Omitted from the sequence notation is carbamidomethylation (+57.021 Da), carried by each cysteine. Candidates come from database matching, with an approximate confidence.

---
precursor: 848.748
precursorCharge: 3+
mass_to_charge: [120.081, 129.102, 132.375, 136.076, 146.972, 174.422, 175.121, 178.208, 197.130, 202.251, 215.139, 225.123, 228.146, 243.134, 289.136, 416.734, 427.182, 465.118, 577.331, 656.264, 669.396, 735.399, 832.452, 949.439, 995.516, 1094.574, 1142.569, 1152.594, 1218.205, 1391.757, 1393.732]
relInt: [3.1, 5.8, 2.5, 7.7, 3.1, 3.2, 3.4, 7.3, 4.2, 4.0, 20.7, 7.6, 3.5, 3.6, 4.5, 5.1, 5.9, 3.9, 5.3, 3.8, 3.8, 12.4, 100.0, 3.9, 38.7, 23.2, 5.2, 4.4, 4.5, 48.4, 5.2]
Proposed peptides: {"ELDSSDFACKPSIVYPSASTTLR": 0.90}
Mods: only the fixed ones; Chemical formula: C110H174N28O39S; Intensity explained: 80%; Bonds covered: 8 of 22; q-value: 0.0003; Species: Trichoplusia ni
What each peak is:
- 120.081: imm(F)
- 136.076: imm(Y)
- 175.121: y1
- 215.139: a2
- 225.123: b2-H2O
- 243.134: b2
- 416.734: y8++
- 427.182: b4-H2O
- 577.331: y5
- 735.399: y7
- 832.452: y8
- 995.516: y9
- 1094.574: y10
- 1391.757: y13

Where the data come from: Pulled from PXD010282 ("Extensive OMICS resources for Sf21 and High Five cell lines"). The study covers Spodoptera frugiperda and Trichoplusia ni. Sample details: strain: High Five; material: cells; extract: tryptic peptides, high pH reversed-phase prefractionated; method: MaxQuant Andromeda peak list, HCD FTMS. Digest: trypsin. Processing: isotope clusters collapsed and converted to charge 1; other peaks left as measured.